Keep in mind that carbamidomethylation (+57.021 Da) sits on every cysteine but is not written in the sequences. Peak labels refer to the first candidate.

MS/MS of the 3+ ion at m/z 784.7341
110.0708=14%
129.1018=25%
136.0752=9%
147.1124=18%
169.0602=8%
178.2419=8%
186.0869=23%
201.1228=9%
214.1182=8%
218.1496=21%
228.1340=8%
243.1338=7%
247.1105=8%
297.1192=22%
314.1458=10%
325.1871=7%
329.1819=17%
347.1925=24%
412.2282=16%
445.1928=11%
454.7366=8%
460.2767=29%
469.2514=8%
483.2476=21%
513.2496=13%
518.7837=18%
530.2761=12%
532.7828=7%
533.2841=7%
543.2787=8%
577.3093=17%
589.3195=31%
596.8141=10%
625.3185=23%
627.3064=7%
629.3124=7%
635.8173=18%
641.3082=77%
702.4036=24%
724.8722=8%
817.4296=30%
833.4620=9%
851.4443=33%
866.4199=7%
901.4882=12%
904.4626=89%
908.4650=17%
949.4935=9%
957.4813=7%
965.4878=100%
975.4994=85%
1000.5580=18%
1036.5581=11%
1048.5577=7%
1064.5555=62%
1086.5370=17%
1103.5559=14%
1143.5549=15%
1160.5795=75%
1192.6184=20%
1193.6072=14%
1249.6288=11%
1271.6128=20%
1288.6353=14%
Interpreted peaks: 110.0708 -> immonium H, 129.1018 -> y1-H2O, 147.1124 -> y1, 186.0869 -> QG internal, 201.1228 -> y2-NH3, 214.1182 -> GGV internal, 218.1496 -> y2, 228.1340 -> VQ internal, 243.1338 -> IE internal, 247.1105 -> b2, 314.1458 -> QGQ internal, 325.1871 -> PLGG internal, 329.1819 -> y3-H2O, 347.1925 -> y3, 445.1928 -> SDIE internal, 454.7366 -> b8 2+, 460.2767 -> y4, 483.2476 -> b9 2+, 513.2496 -> b4, 532.7828 -> b10 2+, 533.2841 -> b10 2+ isotope, 543.2787 -> y10-H2O 2+, 577.3093 -> b5-CH4SO, 589.3195 -> y5, 596.8141 -> b11 2+, 625.3185 -> b12 2+, 635.8173 -> y12-H2O 2+, 641.3082 -> b5, 702.4036 -> y6, 724.8722 -> b14 2+, 817.4296 -> y7, 851.4443 -> b7, 901.4882 -> b9-CH4SO, 904.4626 -> y8, 908.4650 -> b8, 957.4813 -> y9-H2O, 965.4878 -> b9, 975.4994 -> y9, 1000.5580 -> b10-CH4SO, 1036.5581 -> a10, 1064.5555 -> b10, 1086.5370 -> y10-NH3, 1103.5559 -> y10, 1143.5549 -> y11-NH3, 1160.5795 -> y11, 1192.6184 -> b11, 1249.6288 -> b12, 1271.6128 -> y12-NH3, 1288.6353 -> y12
Interpretation: VM[Oxidation]IH[Oxidation]QPLGGVQGQASDIEIEAK
Estimated confidence: medium, 75%
Other contenders: other (very low, 25%)
Observed mass: 2351.180 Da

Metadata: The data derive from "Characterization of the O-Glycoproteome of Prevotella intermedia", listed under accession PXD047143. Organism: Prevotella intermedia ATCC 25611 = DSM 20706. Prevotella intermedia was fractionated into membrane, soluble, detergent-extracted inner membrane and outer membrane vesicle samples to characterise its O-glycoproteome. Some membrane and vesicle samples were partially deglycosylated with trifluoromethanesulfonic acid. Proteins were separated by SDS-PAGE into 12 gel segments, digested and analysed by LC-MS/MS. Peptides were generated by digestion with trypsin. Mass spectrometer: Orbitrap Fusion Lumos. Fragmentation method: HCD.